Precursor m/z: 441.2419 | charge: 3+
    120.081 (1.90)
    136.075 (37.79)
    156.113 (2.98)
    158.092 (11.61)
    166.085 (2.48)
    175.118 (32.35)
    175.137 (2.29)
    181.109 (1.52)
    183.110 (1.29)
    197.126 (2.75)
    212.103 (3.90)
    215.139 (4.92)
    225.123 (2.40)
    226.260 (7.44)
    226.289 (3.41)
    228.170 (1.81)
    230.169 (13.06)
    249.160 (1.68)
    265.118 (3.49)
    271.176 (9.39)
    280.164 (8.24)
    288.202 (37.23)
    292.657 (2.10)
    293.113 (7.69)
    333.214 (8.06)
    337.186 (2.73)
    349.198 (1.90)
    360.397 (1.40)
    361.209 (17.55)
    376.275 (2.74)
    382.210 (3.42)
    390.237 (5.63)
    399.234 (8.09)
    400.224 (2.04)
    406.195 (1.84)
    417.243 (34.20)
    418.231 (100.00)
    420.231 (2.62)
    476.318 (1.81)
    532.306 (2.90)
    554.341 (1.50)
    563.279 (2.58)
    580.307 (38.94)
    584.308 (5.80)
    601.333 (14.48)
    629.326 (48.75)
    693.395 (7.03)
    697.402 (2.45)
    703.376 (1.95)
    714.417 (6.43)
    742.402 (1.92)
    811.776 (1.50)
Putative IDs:
1) (+229.16)-MGPNIYELR, probability 99%
PTMs: a TMT 6/10/11-plex tag on the N-terminus
Calculated monoisotopic mass: 1320.7063 Da
Matched intensity: 84%
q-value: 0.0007
Protein match: Protein NipSnap homolog 1 (NIPSNAP1, Q9BPW8)
Organism: Homo sapiens
Observed mass: 1320.704 Da
Assignments:
- 175.12: y1
- 288.20: y2
- 417.24: y3
- 580.31: y4
- 693.40: y5
- 361.21: b1
- 418.23: b2
- 629.33: b4
- 158.09: y1-NH3
- 271.18: y2-NH3
- 399.23: y3-H2O
- 563.28: y4-NH3
- 400.22: b2-H2O
- 333.21: a1
- 390.24: a2
- 601.33: a4
- 212.10: int(PN)
- 265.12: int(YE-CO)
- 293.11: int(YE)
- 382.21: int(GPNI)
- 406.20: int(IYE)
- 136.08: imm(Y)
- 230.17: intact tag

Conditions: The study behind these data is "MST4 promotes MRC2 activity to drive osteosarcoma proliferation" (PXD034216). The biological material was derived from Homo sapiens. Recorded for this sample: strain: SaOS-2; material: osteosarcoma cells; tmt mix: MST4 overexpression and empty vector control, three replicates each. The proteins underwent trypsin digestion. Note that the data were acquired on Orbitrap Fusion with HCD fragmentation.